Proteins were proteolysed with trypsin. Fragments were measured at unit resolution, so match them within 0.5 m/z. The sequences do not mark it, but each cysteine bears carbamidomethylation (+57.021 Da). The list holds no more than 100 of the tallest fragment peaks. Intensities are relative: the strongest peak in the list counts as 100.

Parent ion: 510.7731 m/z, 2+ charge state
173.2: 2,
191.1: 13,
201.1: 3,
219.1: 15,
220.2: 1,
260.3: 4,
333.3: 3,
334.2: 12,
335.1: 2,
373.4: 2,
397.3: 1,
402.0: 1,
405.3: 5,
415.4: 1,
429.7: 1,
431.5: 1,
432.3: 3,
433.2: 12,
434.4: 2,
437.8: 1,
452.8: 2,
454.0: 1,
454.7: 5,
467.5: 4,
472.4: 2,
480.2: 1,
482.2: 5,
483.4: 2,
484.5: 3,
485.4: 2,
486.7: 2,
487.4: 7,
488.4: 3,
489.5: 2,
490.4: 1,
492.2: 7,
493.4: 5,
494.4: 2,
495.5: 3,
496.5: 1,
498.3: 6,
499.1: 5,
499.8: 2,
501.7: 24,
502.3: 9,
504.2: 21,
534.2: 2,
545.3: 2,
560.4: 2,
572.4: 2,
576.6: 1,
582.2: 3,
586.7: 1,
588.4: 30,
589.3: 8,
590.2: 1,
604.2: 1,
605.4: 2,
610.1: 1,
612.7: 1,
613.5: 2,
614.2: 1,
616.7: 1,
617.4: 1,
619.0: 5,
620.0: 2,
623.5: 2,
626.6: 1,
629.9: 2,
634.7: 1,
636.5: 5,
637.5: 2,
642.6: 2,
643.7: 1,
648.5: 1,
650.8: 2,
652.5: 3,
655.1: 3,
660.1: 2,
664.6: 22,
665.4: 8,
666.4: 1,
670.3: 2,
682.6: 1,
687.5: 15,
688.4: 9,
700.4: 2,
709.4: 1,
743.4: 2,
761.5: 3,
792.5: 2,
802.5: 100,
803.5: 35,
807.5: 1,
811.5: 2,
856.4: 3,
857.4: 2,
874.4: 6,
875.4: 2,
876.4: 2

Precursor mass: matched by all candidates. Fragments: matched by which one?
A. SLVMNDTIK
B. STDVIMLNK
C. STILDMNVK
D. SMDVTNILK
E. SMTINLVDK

Candidate D. Match counts for b and y ions: 9 for A, 2 for B, 3 for C, 15 for D and 8 for E.

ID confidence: 0.99
Annotation: 191.1 = a2; 201.1 = b2-H2O; 219.1 = b2; 260.3 = y2; 334.2 = b3; 373.4 = y3; 405.3 = a4; 433.2 = b4; 434.4 = b4 isotope; 487.4 = y4; 501.7 = prec-H2O++; 534.2 = b5; 588.4 = y5; 589.3 = y5 isotope; 687.5 = y6; 743.4 = b7-H2O; 761.5 = b7; 802.5 = y7; 803.5 = y7 isotope; 856.4 = b8-H2O; 874.4 = b8; 875.4 = b8 isotope